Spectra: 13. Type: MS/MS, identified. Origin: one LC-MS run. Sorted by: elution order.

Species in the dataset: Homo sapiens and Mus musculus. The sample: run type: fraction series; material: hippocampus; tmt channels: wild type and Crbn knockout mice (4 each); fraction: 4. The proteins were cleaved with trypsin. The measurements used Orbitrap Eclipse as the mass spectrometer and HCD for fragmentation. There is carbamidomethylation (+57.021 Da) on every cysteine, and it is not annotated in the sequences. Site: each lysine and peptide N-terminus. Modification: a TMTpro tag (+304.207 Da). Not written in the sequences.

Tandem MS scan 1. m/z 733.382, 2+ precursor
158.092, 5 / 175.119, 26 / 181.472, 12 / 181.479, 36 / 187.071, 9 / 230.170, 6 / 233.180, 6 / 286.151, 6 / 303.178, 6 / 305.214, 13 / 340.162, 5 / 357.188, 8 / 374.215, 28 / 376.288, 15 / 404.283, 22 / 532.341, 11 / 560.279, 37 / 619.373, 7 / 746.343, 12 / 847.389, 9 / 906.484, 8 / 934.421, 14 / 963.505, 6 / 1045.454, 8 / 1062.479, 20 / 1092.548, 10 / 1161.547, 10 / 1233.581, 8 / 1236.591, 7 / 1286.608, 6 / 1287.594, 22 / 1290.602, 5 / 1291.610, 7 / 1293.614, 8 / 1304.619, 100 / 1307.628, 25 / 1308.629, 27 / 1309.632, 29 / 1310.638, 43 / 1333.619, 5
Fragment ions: y5+ at 560.279, y3+ at 374.215, y1+ at 175.119, b1+ at 404.283, y10+ at 1062.479, a1+ at 376.288, y9+ at 934.421, whole tag at 305.214, y7+ at 746.343, b2+ at 532.341, b8+ at 1092.548, y8+ at 847.389, b6+ at 906.484, y10-NH3+ at 1045.454, y3-NH3+ at 357.188, b3+ at 619.373, b7+ at 963.505, y2-NH3+ at 286.151, y2+ at 303.178, y1-NH3+ at 158.092
Proposed sequence: VQSTGEGEAQR
Assignment confidence: confident, 99%
Modified residues: only the fixed ones | Calculated mass: 1464.7493 Da

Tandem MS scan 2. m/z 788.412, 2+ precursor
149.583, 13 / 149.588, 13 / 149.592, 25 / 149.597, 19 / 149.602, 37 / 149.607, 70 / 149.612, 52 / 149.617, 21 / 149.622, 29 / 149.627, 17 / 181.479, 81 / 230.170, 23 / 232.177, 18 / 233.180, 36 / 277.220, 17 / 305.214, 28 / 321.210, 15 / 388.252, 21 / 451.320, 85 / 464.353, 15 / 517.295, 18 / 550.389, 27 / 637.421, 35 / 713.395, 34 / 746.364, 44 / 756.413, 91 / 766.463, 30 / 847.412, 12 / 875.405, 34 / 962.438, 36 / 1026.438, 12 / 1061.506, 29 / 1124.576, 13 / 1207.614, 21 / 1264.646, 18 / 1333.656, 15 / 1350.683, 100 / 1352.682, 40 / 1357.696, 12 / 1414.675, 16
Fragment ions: parent-CH4SO++ at 756.413, y1+ at 451.320, b4-CH4SO+ at 746.364, b6-CH4SO+ at 962.438, y3+ at 637.421, b5-CH4SO+ at 875.405, y4+ at 766.463, b7-CH4SO+ at 1061.506, whole tag at 305.214, y2+ at 550.389, b2-CH4SO+ at 517.295, y7+ at 1124.576, b6+ at 1026.438
Proposed sequence: M(ox)ENDESVK
Assignment confidence: confident, 99%
Modified residues: oxidation on M1 | Calculated mass: 1574.8107 Da

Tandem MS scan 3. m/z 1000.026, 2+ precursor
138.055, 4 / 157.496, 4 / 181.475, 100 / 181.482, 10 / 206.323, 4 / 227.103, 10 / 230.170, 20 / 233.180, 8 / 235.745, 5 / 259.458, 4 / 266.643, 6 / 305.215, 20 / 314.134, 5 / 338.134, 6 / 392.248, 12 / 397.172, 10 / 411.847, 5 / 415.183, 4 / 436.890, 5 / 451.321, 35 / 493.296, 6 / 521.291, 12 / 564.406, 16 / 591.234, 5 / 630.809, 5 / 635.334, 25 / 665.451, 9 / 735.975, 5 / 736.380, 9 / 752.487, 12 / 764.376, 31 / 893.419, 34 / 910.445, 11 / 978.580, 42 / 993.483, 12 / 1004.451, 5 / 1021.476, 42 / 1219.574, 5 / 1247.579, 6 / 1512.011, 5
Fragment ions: y6+ at 978.580, b6+ at 1021.476, y1+ at 451.321, b5+ at 893.419, b4+ at 764.376, b3+ at 635.334, whole tag at 305.215, y2+ at 564.406, a6+ at 993.483, y4+ at 752.487, b2+ at 521.291, b1+ at 392.248, int(PE) at 227.103, y3+ at 665.451, a4+ at 736.380, a2+ at 493.296, b8+ at 1247.579, b6-NH3+ at 1004.451, int(PES) at 314.134, a8+ at 1219.574, int(PEST) at 415.183
Proposed sequence: SENEEQPESTLK
Assignment confidence: confident, 99%
Modified residues: only the fixed ones | Calculated mass: 1998.0403 Da

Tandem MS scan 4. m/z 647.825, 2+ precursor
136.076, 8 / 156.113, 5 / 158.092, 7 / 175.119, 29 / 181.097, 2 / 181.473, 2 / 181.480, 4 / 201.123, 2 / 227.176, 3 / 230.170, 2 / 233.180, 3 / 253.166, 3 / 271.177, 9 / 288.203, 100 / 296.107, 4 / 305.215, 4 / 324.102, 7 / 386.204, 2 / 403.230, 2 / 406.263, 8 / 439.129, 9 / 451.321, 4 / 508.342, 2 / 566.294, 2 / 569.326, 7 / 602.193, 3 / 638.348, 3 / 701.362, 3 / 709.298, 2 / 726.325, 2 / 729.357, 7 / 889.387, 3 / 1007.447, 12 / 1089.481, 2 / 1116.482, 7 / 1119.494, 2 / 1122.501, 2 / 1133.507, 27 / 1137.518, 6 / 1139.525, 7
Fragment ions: y2+ at 288.203, y1+ at 175.119, b5+ at 1007.447, y2-NH3+ at 271.177, int(CYD) at 439.129, b1+ at 406.263, imm. Y at 136.076, b2+ at 569.326, int(YC) at 324.102, b3+ at 729.357, y1-NH3+ at 158.092, whole tag at 305.215, int(YC-CO) at 296.107, a3+ at 701.362, y6+ at 889.387, int(YCYD) at 602.193, y3-NH3+ at 386.204, y4+ at 566.294, y5+ at 726.325, y5-NH3+ at 709.298, y3+ at 403.230
Proposed sequence: TYCYDLR
Assignment confidence: confident, 99%
Modified residues: only the fixed ones | Calculated mass: 1293.6348 Da

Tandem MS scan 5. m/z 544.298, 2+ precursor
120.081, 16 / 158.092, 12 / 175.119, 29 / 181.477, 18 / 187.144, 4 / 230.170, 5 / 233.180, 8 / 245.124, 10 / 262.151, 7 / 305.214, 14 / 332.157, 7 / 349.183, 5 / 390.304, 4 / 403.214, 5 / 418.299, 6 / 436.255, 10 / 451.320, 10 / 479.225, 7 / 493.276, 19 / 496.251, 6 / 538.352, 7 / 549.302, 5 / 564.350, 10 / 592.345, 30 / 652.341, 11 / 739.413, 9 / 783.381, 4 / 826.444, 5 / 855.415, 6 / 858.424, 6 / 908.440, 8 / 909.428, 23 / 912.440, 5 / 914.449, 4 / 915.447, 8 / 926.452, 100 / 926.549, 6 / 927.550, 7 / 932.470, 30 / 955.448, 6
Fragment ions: b3+ at 592.345, y1+ at 175.119, b2+ at 493.276, imm. F at 120.081, whole tag at 305.214, y1-NH3+ at 158.092, y6+ at 652.341, y2-NH3+ at 245.124, b1+ at 436.255, a3+ at 564.350, b4+ at 739.413, y3-NH3+ at 332.157, y4-NH3+ at 479.225, y2+ at 262.151, y4+ at 496.251, y3+ at 349.183, b5+ at 826.444
Proposed sequence: MGVFSSR
Assignment confidence: confident, 99%
Modified residues: only the fixed ones | Calculated mass: 1086.5817 Da

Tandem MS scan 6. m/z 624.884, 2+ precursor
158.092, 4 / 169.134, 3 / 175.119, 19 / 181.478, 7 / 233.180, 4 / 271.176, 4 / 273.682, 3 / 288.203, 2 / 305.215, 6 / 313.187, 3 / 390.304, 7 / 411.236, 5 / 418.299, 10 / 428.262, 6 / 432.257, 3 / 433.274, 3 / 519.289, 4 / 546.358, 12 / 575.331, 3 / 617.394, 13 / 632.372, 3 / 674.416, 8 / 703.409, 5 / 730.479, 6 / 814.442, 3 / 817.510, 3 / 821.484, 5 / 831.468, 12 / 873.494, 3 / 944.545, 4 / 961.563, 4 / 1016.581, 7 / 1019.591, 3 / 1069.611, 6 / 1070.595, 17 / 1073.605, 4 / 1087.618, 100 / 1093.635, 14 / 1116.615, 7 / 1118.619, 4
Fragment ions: y1+ at 175.119, b3+ at 617.394, y8+ at 831.468, b2+ at 546.358, b1+ at 418.299, a1+ at 390.304, whole tag at 305.215, b4+ at 730.479, y7+ at 703.409, y1-NH3+ at 158.092, y5+ at 519.289, b7-NH3+ at 944.545, y2-NH3+ at 271.176, b7+ at 961.563, y8-NH3+ at 814.442, int(QAL) at 313.187, y6+ at 632.372, y4+ at 432.257, b5+ at 817.510, y2+ at 288.203
Proposed sequence: IQALSGSLR
Assignment confidence: confident, 99%
Modified residues: only the fixed ones | Calculated mass: 1247.7522 Da

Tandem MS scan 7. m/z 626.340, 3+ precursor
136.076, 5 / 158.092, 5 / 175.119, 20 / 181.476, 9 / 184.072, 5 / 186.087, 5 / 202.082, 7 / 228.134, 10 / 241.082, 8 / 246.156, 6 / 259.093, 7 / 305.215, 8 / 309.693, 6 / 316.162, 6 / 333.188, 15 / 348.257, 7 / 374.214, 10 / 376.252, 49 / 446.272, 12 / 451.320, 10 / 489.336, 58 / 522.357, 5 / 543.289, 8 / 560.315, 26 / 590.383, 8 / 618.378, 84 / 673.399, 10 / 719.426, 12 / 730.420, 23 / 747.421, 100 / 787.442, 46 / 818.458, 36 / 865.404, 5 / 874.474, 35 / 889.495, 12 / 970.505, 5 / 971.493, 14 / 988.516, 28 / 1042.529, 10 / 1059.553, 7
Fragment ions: b4+ at 747.421, b3+ at 618.378, b2+ at 489.336, b1+ at 376.252, y8+ at 787.442, b5+ at 818.458, y9+ at 874.474, y10+ at 988.516, y5+ at 560.315, y7+ at 730.420, y1+ at 175.119, y3+ at 333.188, y10-NH3+ at 971.493, a4+ at 719.426, y4+ at 446.272, b6+ at 889.495, y6+ at 673.399, y11-NH3+ at 1042.529, int(LN) at 228.134, whole tag at 305.215, a3+ at 590.383, int(EE-H2O) at 241.082, y5-NH3+ at 543.289, int(NS) at 202.082, y11+ at 1059.553, int(EE) at 259.093, a1+ at 348.257, y3-NH3+ at 316.162, y2+ at 246.156, int(AN) at 186.087, y1-NH3+ at 158.092, y10-H2O+ at 970.505, int(NS-H2O) at 184.072
Proposed sequence: ALEEAANSGGLNLSAR
Assignment confidence: confident, 99%
Modified residues: only the fixed ones | Calculated mass: 1875.9975 Da

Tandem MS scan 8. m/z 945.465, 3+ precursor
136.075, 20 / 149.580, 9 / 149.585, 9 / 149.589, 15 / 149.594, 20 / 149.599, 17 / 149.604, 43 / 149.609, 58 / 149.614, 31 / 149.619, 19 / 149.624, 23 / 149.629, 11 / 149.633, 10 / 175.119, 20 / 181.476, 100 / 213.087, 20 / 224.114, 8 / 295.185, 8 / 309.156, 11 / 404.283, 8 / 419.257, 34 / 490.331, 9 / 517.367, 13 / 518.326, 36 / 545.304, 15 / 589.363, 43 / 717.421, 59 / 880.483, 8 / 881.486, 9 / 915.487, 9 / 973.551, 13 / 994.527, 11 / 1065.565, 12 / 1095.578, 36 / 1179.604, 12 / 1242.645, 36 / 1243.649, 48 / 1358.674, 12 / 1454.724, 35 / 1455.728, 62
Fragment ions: b4+ at 717.421, y10-CH4SO+ 13C at 1243.649, b3+ at 589.363, b2+ at 518.326, y10-CH4SO+ at 1242.645, y9-CH4SO+ at 1095.578, y12-CH4SO+ at 1454.724, b1+ at 419.257, imm. Y at 136.075, y1+ at 175.119, y4+ at 545.304, b7+ at 1065.565, b8+ at 1179.604, b6+ at 994.527, y7+ at 915.487, a2+ at 490.331, b5+ at 880.483
Proposed sequence: NVAQYNANHPDFPM(ox)QIEQLER
Assignment confidence: confident, 99%
Modified residues: oxidation on M14 | Calculated mass: 2833.3778 Da

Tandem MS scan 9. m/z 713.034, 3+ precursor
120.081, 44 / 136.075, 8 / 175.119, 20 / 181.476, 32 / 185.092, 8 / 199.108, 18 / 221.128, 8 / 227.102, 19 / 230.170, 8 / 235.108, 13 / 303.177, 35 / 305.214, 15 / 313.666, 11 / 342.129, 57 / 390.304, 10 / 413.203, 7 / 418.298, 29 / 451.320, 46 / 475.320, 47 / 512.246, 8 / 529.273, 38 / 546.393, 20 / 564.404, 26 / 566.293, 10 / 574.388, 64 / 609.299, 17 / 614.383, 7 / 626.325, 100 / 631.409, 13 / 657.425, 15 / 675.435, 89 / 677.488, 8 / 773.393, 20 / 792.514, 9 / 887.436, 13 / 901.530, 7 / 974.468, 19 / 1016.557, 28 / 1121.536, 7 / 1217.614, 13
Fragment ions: y5+ at 626.325, b4+ at 675.435, b3+ at 574.388, int(PED) at 342.129, b2+ at 475.320, imm. F at 120.081, y4+ at 529.273, y2+ at 303.177, b1+ at 418.298, b7+ at 1016.557, y6+ at 773.393, a3+ at 546.393, y1+ at 175.119, int(PE) at 227.102, y8+ at 974.468, int(TP) at 199.108, y5-NH3+ at 609.299, b4-H2O+ at 657.425, whole tag at 305.214, int(FS) at 235.108, y7+ at 887.436, y5++ at 313.666, a1+ at 390.304, y4-NH3+ at 512.246, b6+ at 901.530, y9+ at 1121.536
Proposed sequence: LGVTPEDFSNFPPEQR
Assignment confidence: confident, 99%
Modified residues: only the fixed ones | Calculated mass: 2136.0812 Da

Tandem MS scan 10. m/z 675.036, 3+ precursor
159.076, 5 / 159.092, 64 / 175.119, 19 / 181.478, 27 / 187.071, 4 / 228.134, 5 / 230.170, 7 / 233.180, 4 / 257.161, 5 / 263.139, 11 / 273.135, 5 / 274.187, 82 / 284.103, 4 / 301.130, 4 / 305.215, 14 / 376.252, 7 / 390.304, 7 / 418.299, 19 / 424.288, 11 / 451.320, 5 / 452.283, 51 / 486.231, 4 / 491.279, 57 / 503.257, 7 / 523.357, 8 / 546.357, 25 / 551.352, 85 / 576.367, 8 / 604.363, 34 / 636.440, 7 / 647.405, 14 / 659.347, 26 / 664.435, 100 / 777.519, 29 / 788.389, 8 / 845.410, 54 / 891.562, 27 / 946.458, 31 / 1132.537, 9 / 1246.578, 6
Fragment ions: b3+ at 664.435, b2+ at 551.352, y2+ at 274.187, imm. W at 159.092, y8+ at 845.410, b1+ at 452.283, y9+ at 946.458, b4+ at 777.519, b5+ at 891.562, y6+ at 659.347, y1+ at 175.119, whole tag at 305.215, a1+ at 424.288, y10+ at 1132.537, a2+ at 523.357, y7+ at 788.389, a3+ at 636.440, y4+ at 503.257, y11+ at 1246.578, int(NW-CO) at 273.135, y2-NH3+ at 257.161, int(TG) at 159.076, int(IN) at 228.134, int(GE) at 187.071, y4-NH3+ at 486.231, int(NW) at 301.130
Proposed sequence: FVLINWTGEGVNDVR
Assignment confidence: confident, 99%
Modified residues: only the fixed ones | Calculated mass: 2022.0859 Da

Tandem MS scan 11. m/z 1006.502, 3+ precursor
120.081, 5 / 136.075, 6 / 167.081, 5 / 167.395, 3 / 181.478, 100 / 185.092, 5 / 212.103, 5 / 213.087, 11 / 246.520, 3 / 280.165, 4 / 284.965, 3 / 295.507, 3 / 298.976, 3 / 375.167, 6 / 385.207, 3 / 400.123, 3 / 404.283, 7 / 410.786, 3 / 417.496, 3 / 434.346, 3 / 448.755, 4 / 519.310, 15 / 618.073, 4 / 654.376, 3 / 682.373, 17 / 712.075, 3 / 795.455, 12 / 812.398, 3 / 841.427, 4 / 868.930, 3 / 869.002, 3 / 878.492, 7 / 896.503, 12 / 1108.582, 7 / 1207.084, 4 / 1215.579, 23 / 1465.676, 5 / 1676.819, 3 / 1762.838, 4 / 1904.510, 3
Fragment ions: y10+ at 1215.579, b3+ at 682.373, b2+ at 519.310, b5+ at 896.503, b4+ at 795.455, b1+ at 404.283, b7+ at 1108.582, b5-H2O+ at 878.492, int(YPN) at 375.167, imm. Y at 136.075, imm. F at 120.081, y12+ at 1465.676, y15+ at 1762.838, y7+ at 841.427, a3+ at 654.376, int(PSLS) at 385.207
Proposed sequence: VDYLTPDFPSLSYPNYYTLMTGR
Assignment confidence: fairly confident, 90%
Modified residues: only the fixed ones | Calculated mass: 3016.4853 Da

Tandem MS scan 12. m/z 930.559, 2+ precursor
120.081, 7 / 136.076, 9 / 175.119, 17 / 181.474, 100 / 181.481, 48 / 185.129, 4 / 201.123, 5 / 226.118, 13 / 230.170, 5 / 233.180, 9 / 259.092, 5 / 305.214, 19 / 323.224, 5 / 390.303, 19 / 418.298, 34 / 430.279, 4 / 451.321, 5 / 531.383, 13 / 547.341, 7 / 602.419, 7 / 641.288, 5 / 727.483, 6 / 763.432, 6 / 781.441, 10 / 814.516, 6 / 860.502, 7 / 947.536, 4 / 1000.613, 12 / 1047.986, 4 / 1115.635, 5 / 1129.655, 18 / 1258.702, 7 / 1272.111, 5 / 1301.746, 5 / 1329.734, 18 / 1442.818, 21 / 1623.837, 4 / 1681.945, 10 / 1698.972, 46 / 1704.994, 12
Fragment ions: b1+ at 418.298, y14+ at 1442.818, whole tag at 305.214, a1+ at 390.303, y11+ at 1129.655, y13+ at 1329.734, y1+ at 175.119, b2+ at 531.383, y10+ at 1000.613, b5+ at 860.502, y12+ at 1258.702, b3+ at 602.419, y8+ at 814.516, y7+ at 727.483, b8-H2O+ at 1115.635, b6+ at 947.536, y4+ at 430.279
Proposed sequence: LIAEESVSLLAAALR
Assignment confidence: confident, 99%
Modified residues: only the fixed ones | Calculated mass: 1859.1053 Da

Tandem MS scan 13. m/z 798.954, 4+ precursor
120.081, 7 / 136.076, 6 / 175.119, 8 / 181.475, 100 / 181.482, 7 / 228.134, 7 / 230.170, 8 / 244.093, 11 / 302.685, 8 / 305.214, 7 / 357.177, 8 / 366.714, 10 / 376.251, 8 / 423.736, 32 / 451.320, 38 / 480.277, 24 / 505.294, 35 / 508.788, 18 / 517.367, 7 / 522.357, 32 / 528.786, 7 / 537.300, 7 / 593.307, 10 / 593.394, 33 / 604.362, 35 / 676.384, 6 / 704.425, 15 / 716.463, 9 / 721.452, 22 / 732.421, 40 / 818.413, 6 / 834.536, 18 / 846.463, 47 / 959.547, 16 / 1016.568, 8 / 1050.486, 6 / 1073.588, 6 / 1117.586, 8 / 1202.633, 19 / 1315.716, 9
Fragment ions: b5+ at 846.463, b4+ at 732.421, y1+ at 451.320, b2+ at 505.294, b3+ at 604.362, y3+ at 593.394, y2+ at 522.357, y4+ at 721.452, b9+ at 1202.633, y5+ at 834.536, b6+ at 959.547, y4-NH3+ at 704.425, int(GGE) at 244.093, b10+ at 1315.716, b7+ at 1016.568, int(EVQ) at 357.177, b1+ at 376.251, whole tag at 305.214, int(VQ) at 228.134, b8+ at 1073.588
Proposed sequence: AEVQNLGGELIVSGLDSATSLIQAAK
Assignment confidence: confident, 99%
Modified residues: only the fixed ones | Calculated mass: 3191.7899 Da